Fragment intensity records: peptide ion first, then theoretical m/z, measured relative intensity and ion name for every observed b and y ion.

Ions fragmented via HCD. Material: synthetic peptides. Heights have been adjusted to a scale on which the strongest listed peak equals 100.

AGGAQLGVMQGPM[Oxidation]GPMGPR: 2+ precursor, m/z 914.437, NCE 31
```
1) 129.066[9%] = b2
2) 175.119[11%] = y1
3) 186.087[31%] = b3
4) 257.124[53%] = b4
5) 272.172[12%] = y2
6) 329.193[22%] = y3
7) 385.183[43%] = b5
8) 460.234[2%] = y4
9) 498.267[26%] = b6
10) 555.289[22%] = b7
11) 557.286[16%] = y5
12) 587.762[4%] = y11²⁺
13) 614.308[32%] = y6
14) 654.357[23%] = b8
15) 785.397[10%] = b9
16) 786.378[4%] = y15²⁺
17) 858.396[35%] = y8
18) 913.456[5%] = b10
19) 915.418[95%] = y9
20) 970.477[4%] = b11
21) 1043.476[44%] = y10
22) 1174.517[86%] = y11
23) 1273.585[23%] = y12
24) 1330.606[100%] = y13
25) 1443.691[31%] = y14
```

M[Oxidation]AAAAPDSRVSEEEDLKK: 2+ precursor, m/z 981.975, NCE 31
```
1) 147.113[27%] = y1
2) 219.080[75%] = b2
3) 275.208[82%] = y2
4) 290.117[60%] = b3
5) 361.154[55%] = b4
6) 388.292[100%] = y3
7) 432.191[65%] = b5
8) 503.319[11%] = y4
9) 632.361[11%] = y5
10) 644.271[9%] = b7
11) 660.344[22%] = y11²⁺
12) 761.404[13%] = y6
13) 766.384[25%] = y13²⁺
14) 788.333[13%] = b15²⁺
15) 844.875[7%] = b16²⁺
16) 872.939[13%] = y16²⁺
17) 908.923[12%] = b17²⁺
18) 1319.680[39%] = y11
19) 1460.632[9%] = b14
20) 1531.760[43%] = y13
21) 1688.743[14%] = b16
```

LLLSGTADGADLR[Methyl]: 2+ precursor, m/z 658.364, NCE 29
```
1) 189.135[5%] = y1
2) 227.175[100%] = b2
3) 302.219[51%] = y2
4) 340.259[13%] = b3
5) 416.712[2%] = y8²⁺
6) 417.246[4%] = y3
7) 427.292[5%] = b4
8) 445.222[2%] = y9²⁺
9) 488.283[4%] = y4
10) 488.738[4%] = y10²⁺
11) 545.304[39%] = y5
12) 601.822[3%] = y12²⁺
13) 660.331[32%] = y6
14) 731.368[33%] = y7
15) 832.416[21%] = y8
16) 889.437[55%] = y9
17) 976.469[98%] = y10
18) 1089.553[51%] = y11
19) 1202.638[1%] = y12
```

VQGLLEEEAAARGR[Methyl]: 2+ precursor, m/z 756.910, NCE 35
```
1) 189.135[20%] = y1
2) 228.134[57%] = b2
3) 246.156[16%] = y2
4) 285.156[100%] = b3
5) 398.240[33%] = b4
6) 437.230[19%] = y8²⁺
7) 558.294[15%] = y10²⁺
8) 615.369[20%] = y6
9) 643.347[47%] = y12²⁺
10) 707.376[51%] = y13²⁺
11) 873.454[18%] = y8
12) 1002.496[14%] = y9
13) 1115.580[43%] = y10
14) 1285.686[18%] = y12
```

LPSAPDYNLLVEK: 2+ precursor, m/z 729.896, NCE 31
```
1) 147.113[10%] = y1
2) 211.144[22%] = b2
3) 276.155[16%] = y2
4) 298.176[20%] = b3
5) 369.213[23%] = b4
6) 375.224[12%] = y3
7) 488.308[10%] = y4
8) 545.793[35%] = y9²⁺
9) 581.311[16%] = y10²⁺
10) 601.392[4%] = y5
11) 673.354[68%] = y12²⁺
12) 715.435[6%] = y6
13) 744.356[2%] = b7
14) 858.399[7%] = b8
15) 878.498[14%] = y7
16) 971.483[9%] = b9
17) 993.525[8%] = y8
18) 1084.567[3%] = b10
19) 1090.578[100%] = y9
20) 1161.615[17%] = y10
21) 1183.636[1%] = b11
22) 1248.647[39%] = y11
23) 1345.700[6%] = y12
```

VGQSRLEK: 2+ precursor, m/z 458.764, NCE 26
```
1) 147.113[49%] = y1
2) 157.097[21%] = b2
3) 276.155[6%] = y2
4) 285.156[7%] = b3
5) 380.719[29%] = y6²⁺
6) 385.711[7%] = b7²⁺
7) 389.239[5%] = y3
8) 409.230[100%] = y7²⁺
9) 528.289[6%] = b5
10) 545.341[5%] = y4
11) 632.373[34%] = y5
12) 641.373[8%] = b6
13) 760.431[17%] = y6
14) 770.416[68%] = b7
15) 817.453[67%] = y7
```

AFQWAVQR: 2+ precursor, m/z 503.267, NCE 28
```
1) 175.119[15%] = y1
2) 219.113[22%] = b2
3) 303.178[18%] = y2
4) 330.185[3%] = y5²⁺
5) 347.171[19%] = b3
6) 394.214[11%] = y6²⁺
7) 402.246[21%] = y3
8) 467.748[3%] = y7²⁺
9) 473.283[44%] = y4
10) 533.251[4%] = b4
11) 604.288[2%] = b5
12) 659.362[100%] = y5
13) 787.421[53%] = y6
14) 934.489[1%] = y7
```

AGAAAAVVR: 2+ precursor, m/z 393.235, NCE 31
```
1) 129.066[31%] = b2
2) 175.119[48%] = y1
3) 200.103[47%] = b3
4) 258.169[3%] = y5²⁺
5) 271.140[14%] = b4
6) 274.187[8%] = y2
7) 342.177[4%] = b5
8) 373.256[21%] = y3
9) 444.293[62%] = y4
10) 515.330[100%] = y5
11) 586.367[65%] = y6
12) 657.404[15%] = y7
13) 714.426[18%] = y8
```

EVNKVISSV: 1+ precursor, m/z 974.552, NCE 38
```
1) 229.118[33%] = b2
2) 343.161[27%] = b3
3) 471.256[22%] = b4
4) 570.325[100%] = b5
5) 683.409[10%] = b6
```

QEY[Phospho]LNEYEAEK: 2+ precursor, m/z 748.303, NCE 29
```
1) 147.113[26%] = y1
2) 258.108[15%] = b2
3) 276.155[18%] = y2
4) 347.193[51%] = y3
5) 476.235[38%] = y4
6) 501.138[9%] = b3
7) 614.222[3%] = b4
8) 639.298[58%] = y5
9) 768.341[41%] = y6
10) 857.308[2%] = b6
11) 882.384[100%] = y7
12) 995.468[41%] = y8
13) 1220.451[2%] = b9
14) 1238.498[44%] = y9
15) 1367.540[7%] = y10
```

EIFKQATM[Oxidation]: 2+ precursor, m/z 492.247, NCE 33
```
1) 166.053[100%] = y1
2) 243.134[16%] = b2
3) 267.101[46%] = y2
4) 338.138[6%] = y3
5) 371.184[2%] = y6²⁺
6) 466.197[10%] = y4
7) 518.297[1%] = b4
8) 594.292[38%] = y5
9) 646.356[2%] = b5
10) 717.393[3%] = b6
11) 741.360[51%] = y6
12) 818.441[1%] = b7
13) 854.444[1%] = y7
```

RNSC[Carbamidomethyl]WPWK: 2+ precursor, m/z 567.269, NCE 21
```
1) 147.113[39%] = y1
2) 333.192[7%] = y2
3) 352.650[11%] = b5²⁺
4) 401.177[25%] = b6²⁺
5) 430.245[67%] = y3
6) 494.216[14%] = b7²⁺
7) 518.214[14%] = b4
8) 616.324[4%] = y4
9) 704.293[100%] = b5
10) 801.346[5%] = b6
11) 977.430[4%] = y7
12) 987.425[59%] = b7
```

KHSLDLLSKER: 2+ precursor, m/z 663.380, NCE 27
```
1) 175.119[18%] = y1
2) 266.161[14%] = b2
3) 353.193[2%] = b3
4) 432.257[2%] = y3
5) 466.277[2%] = b4
6) 519.289[4%] = y4
7) 581.304[4%] = b5
8) 599.333[100%] = y10²⁺
9) 632.373[4%] = y5
10) 694.388[2%] = b6
11) 745.457[9%] = y6
12) 807.472[2%] = b7
13) 860.484[8%] = y7
14) 973.568[8%] = y8
15) 1060.600[41%] = y9
16) 1197.659[6%] = y10
```

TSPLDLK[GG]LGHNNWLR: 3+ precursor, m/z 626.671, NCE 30
```
1) 175.119[7%] = y1
2) 189.087[26%] = b2
3) 288.203[2%] = y2
4) 420.217[5%] = y6²⁺
5) 448.728[5%] = y7²⁺
6) 474.282[2%] = y3
7) 505.270[5%] = y8²⁺
8) 588.325[5%] = y4
9) 626.339[21%] = y9²⁺
10) 682.881[23%] = y10²⁺
11) 702.368[12%] = y5
12) 740.394[74%] = y11²⁺
13) 796.936[44%] = y12²⁺
14) 839.427[5%] = y6
15) 845.463[100%] = y13²⁺
16) 888.979[2%] = y14²⁺
17) 896.449[16%] = y7
18) 1009.533[12%] = y8
```